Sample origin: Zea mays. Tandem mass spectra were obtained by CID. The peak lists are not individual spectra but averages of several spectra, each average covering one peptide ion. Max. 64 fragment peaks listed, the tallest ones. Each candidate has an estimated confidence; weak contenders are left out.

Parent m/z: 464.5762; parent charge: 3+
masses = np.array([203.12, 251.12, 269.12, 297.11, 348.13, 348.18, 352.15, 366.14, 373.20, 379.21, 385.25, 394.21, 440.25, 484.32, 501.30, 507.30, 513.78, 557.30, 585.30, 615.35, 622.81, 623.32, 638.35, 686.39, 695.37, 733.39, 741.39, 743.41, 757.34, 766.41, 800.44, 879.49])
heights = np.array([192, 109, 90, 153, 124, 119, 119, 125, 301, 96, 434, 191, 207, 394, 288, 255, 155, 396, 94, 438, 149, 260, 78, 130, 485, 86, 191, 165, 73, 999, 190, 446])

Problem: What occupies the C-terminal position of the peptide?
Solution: That is lysine (K).

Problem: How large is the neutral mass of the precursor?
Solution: 1390.707 Da = 3 × (m/z − 1.00728).

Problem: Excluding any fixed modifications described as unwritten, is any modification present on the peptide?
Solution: None.

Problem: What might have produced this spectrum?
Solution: FMSFIAGHKPEK - very strong

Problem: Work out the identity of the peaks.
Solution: a2 (251.12), b3-18 (348.13), y6(2+) (348.18), b3 (366.14), y3 (373.20), internal-IAGH (379.21), internal-AGHK (394.21), y8(2+) (440.25), y4 (501.30), y9(2+) (513.78), y10(2+) (557.30), y11(2+) (622.81), y5 (638.35), y6 (695.37), y7 (766.41), y8 (879.49)

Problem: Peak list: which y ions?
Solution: y3, y4, y5, y6, y7, y8, y9, y10 and y11.